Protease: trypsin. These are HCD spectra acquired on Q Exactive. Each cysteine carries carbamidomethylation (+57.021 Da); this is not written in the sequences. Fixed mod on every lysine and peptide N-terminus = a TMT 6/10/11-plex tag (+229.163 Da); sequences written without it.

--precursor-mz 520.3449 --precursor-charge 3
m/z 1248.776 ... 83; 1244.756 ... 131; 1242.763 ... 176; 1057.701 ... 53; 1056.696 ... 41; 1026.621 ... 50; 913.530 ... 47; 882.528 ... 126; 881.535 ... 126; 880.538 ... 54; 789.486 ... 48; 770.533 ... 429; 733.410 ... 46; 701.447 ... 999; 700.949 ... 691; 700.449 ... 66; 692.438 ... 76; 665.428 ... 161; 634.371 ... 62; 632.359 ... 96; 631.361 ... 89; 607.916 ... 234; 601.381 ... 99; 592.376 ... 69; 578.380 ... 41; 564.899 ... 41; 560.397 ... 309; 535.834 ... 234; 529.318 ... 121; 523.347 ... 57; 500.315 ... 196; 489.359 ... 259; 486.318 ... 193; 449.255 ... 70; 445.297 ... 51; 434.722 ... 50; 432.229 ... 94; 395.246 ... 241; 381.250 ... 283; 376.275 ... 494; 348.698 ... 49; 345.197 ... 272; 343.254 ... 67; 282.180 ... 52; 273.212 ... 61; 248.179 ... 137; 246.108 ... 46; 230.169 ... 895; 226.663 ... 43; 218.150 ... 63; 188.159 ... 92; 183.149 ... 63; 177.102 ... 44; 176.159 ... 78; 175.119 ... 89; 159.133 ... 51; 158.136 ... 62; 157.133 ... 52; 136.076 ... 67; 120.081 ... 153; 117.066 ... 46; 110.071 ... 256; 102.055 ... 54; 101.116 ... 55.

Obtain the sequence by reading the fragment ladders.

Precursor m/z = 520.3449, charge = 3+, neutral mass = 1558.013 Da.

In the y series, reading runs from the C-terminus and begins at water plus a proton (19.018):
y1 376.275: +357.257 = K(+229.16)
y2 489.359: +113.084 = L/I
y3 560.397: +71.038 = A
y5 770.533: +210.136 = a gap that fits L/I + P (order open)
From the last y ion to the whole peptide (MH+): 788.49 = an unassigned stretch

b ions: N-terminus first, starting mass one proton (1.007):
b1 345.197: +344.190 = D with the terminal +229.16
b2 432.229: +87.032 = S
b3 789.486: +357.257 = K(+229.16)

That gives DSK<210.136>ALK; these steps do not settle the rest. Read L as L or I.

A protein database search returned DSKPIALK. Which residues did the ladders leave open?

PI accounts for the 210.136 gap (calc. 210.137).
Peptide mass: 1558.006 Da (calculated).

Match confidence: very high, 99%
Ion assignments: whole tag = 230.169; int PIA = 282.180; b1 = 345.197; y1 = 376.275; b3^2 = 395.246; b2 = 432.229; y2 = 489.359; b5^2 = 500.315; b6^2 = 535.834; y3 = 560.397; b7^2 = 592.376; y7^2 = 607.916; y5 = 770.533; b3 = 789.486